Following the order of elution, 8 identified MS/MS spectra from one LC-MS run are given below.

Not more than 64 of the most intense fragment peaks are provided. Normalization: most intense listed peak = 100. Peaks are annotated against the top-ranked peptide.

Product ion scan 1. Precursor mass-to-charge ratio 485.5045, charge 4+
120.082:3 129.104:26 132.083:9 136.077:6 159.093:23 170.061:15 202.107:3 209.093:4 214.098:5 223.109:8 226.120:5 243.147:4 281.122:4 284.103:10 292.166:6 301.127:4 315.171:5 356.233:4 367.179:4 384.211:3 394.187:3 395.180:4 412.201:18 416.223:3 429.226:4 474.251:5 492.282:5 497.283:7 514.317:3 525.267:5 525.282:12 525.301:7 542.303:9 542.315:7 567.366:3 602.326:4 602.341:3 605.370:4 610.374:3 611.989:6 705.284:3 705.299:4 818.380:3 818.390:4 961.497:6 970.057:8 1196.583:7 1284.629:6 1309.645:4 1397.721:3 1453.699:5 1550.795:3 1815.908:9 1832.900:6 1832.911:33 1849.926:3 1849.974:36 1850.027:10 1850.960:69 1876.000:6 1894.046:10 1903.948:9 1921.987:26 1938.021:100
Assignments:
y11	1284.629
y12	1397.721
b2	301.127
b3	429.226
b4	542.303
b10^2+	602.341
b15	1849.974
b2-NH3	284.103
b3-NH3	412.201
b4-NH3	525.282
b15-NH3	1832.911
a4	514.317
internal NKI	356.233
internal LSYK	492.282
immonium Y	136.077
immonium W	159.093
ID: WNKILSYKIGKEM(ox)QNA
Assignment confidence: probable
Runners-up: nothing close
PTMs: oxidation on M13; Formula: C87H139N23O25S; Explained intensity: 28%

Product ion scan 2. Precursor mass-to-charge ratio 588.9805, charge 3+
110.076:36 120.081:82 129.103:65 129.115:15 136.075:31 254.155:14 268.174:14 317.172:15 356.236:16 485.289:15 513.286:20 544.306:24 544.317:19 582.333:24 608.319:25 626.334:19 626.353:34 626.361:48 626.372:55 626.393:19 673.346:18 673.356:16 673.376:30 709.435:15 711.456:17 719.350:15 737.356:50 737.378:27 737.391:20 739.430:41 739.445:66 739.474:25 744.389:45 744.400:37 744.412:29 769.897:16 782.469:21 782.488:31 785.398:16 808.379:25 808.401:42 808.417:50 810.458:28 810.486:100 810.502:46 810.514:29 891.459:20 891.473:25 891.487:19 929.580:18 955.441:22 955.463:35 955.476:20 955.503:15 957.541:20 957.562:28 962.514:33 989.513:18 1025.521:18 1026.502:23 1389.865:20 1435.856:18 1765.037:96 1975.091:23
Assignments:
y5	608.319
y6	737.356
y7	808.401
y8	955.463
y9	1026.502
b5	513.286
b6	626.361
b7	739.445
b8	810.486
b9	957.562
y5-CH4SO	544.317
y6-H2O	719.350
y7-CH4SO	744.400
y8-CH4SO	891.473
a7	711.456
a8	782.488
immonium F	120.081
immonium R	129.115
ID: TPRGTLLAFAEARKM(ox)S
Assignment confidence: probable
Runners-up: nothing close
PTMs: oxidation on M15; Formula: C76H129N23O23S; Explained intensity: 35%; Source protein: Sialidase-1 (NEU1, Q99519)

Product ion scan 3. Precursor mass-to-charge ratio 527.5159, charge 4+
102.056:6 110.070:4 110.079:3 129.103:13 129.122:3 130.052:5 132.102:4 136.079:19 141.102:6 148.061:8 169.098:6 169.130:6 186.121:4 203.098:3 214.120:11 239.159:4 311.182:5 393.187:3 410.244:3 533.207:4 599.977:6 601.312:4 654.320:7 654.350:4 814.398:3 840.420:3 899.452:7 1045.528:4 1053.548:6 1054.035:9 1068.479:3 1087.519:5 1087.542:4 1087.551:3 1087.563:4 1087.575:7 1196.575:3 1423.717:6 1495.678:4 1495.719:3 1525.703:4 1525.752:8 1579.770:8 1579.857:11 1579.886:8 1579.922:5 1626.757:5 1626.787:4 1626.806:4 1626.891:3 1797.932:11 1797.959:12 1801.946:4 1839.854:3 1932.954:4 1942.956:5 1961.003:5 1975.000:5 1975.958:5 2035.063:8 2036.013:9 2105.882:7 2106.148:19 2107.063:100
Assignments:
y1	132.102
y9	1068.479
y10	1196.575
y14	1626.787
y18	2036.013
b2	169.098
b18	1975.958
a2	141.102
prec^2+	1054.035
prec	2107.063
immonium E	102.056
immonium H	110.070
ID: APVNVTTEVKSVEM(ox)HHEAL
Assignment confidence: probable
Runners-up: nothing close
PTMs: oxidation on M14; Formula: C90H147N25O31S; Explained intensity: 34%

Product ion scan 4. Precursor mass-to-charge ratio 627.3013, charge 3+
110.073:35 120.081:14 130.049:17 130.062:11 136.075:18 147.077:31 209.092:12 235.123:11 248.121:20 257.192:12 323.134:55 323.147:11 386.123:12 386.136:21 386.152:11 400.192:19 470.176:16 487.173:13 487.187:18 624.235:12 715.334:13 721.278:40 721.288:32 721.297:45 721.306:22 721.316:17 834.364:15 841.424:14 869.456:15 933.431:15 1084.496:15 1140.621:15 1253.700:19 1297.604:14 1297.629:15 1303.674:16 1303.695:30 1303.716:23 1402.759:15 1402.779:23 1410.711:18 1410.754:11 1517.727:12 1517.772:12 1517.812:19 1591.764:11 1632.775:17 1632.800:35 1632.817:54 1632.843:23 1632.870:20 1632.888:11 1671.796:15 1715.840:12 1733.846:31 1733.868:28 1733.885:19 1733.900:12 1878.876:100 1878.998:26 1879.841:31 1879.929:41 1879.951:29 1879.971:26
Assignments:
y3	386.136
y4	487.173
y5	624.235
y6	721.288
y7	834.364
y9	1084.496
y11	1297.629
y12	1410.711
y14	1671.796
b2	209.092
b3	323.134
b4	470.176
b8	933.431
immonium H	110.073
ID: (pyro)-QPNM(ox)LNVHLLPHTHDD
Assignment confidence: confident
Runners-up: nothing close
PTMs: cyclisation to pyroglutamate on the N-terminus and oxidation on M4; Formula: C81H122N24O26S; Explained intensity: 21%; Source protein: Lysosomal alpha-mannosidase (MAN2B1, O00754)

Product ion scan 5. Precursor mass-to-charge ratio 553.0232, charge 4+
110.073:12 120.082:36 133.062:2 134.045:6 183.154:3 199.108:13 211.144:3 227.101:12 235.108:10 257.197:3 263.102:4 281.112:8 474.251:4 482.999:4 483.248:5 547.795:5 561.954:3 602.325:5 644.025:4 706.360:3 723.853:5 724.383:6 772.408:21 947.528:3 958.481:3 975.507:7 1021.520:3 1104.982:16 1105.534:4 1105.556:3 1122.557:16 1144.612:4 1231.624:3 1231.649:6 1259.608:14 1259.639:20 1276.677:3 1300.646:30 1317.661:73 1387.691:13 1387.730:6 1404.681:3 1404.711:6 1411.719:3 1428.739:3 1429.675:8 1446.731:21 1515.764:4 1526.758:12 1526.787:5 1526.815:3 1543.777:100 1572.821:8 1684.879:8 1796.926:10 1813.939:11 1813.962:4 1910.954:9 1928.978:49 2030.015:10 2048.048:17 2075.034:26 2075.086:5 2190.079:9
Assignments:
y1	134.045
y2	281.112
b8	975.507
b9	1122.557
b10	1259.639
b11	1387.691
b12	1515.764
b13	1572.821
b15	1813.939
b16	1928.978
y2-H2O	263.102
b6-NH3	724.383
b8-NH3	958.481
b9-NH3	1105.534
b15-NH3	1796.926
b16-H2O	1910.954
immonium H	110.073
immonium F	120.082
ID: DERRALSFFHQKGLQDFD
Assignment confidence: confident
Runners-up: nothing close
PTMs: none; Formula: C98H145N29O30; Explained intensity: 30%; Source protein: Semaphorin-4A (SEMA4A, Q9H3S1)

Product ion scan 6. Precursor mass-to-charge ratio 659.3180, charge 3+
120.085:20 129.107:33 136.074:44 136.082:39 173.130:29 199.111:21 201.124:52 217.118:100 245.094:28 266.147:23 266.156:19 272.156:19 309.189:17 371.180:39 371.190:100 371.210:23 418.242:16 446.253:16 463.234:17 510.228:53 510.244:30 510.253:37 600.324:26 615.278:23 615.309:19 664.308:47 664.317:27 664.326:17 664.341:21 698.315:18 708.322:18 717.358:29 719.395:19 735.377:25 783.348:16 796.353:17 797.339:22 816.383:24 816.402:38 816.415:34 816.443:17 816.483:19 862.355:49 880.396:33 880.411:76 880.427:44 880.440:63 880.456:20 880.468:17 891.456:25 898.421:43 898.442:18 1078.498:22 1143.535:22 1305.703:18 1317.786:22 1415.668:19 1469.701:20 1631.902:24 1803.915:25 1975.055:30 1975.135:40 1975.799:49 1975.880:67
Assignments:
y2	217.118
y4	371.190
y6	615.278
y9	880.427
b2	201.124
b3	272.156
b7	735.377
b8	898.421
y2-H2O	199.111
b7-H2O	717.358
a2	173.130
internal PPA	266.147
immonium Y	136.074
ID: TVAVNSYYPTPPAPM(ox)PGPT
Assignment confidence: probable
Runners-up: nothing close
PTMs: oxidation on M15; Formula: C90H134N20O28S; Explained intensity: 28%; Source protein: Lipopolysaccharide-induced tumor necrosis factor-alpha factor (LITAF, Q99732)

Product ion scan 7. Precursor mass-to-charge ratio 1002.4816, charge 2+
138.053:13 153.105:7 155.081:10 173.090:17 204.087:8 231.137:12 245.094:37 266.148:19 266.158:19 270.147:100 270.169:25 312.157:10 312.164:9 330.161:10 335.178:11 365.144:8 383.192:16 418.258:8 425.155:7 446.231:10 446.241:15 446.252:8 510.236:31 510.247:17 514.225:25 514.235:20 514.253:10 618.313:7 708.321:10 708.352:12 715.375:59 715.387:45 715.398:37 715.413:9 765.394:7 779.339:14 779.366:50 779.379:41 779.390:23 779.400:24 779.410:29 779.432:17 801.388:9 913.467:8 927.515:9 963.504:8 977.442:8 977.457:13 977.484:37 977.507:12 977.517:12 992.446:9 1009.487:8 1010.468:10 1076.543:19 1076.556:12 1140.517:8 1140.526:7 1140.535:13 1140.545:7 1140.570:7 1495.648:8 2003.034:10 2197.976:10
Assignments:
y2	173.090
y3	270.147
y5	514.235
y8	779.379
y10	977.484
y11	1140.535
b3	330.161
y2-H2O	155.081
y8-CH4SO	715.375
y11-CH4SO	1076.543
b3-H2O	312.157
b4-H2O	383.192
internal NSY	365.144
ID: ETVAVNSYYPTPPAPM(ox)PGP
Assignment confidence: probable
Runners-up: nothing close
PTMs: oxidation on M16; Formula: C91H134N20O29S; Explained intensity: 32%; Source protein: Lipopolysaccharide-induced tumor necrosis factor-alpha factor (LITAF, Q99732)

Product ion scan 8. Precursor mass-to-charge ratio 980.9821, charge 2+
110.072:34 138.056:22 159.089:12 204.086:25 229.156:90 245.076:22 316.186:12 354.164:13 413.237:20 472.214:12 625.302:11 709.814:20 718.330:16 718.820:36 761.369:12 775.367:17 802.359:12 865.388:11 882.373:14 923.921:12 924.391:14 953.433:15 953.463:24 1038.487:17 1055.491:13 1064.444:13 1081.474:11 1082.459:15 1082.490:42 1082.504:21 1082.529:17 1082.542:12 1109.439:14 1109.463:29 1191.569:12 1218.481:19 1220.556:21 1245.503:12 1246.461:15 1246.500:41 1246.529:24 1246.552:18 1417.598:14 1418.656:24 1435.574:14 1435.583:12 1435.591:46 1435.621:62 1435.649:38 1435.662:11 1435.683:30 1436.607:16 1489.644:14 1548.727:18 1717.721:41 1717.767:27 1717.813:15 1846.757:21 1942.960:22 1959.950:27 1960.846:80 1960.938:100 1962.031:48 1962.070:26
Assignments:
y2	229.156
y3	316.186
y4	413.237
b8	882.373
b10	1082.490
b13	1435.621
b14	1548.727
b13-H2O	1417.598
b13-NH3^2+	709.814
prec	1960.938
immonium H	110.072
ID: SGERFTCTVTHTDLPSPL
Assignment confidence: probable
Runners-up: nothing close
PTMs: none; Formula: C84H133N23O29S; Explained intensity: 28%

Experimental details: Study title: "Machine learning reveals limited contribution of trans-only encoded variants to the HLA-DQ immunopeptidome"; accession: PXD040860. The material is from Homo sapiens. Sample conditions: run type: fraction series; strain: IHW09072; material: HLA-homozygous B lymphoblastoid cells; medium: RPMI with 15% fetal bovine serum and sodium pyruvate; extract: HLA-DQ-bound peptides (SPVL3 antibody affinity eluate); fraction: RP-HPLC fraction 22. These are peptides measured without any protease digest. What were the spectra measured on? TripleTOF 5600.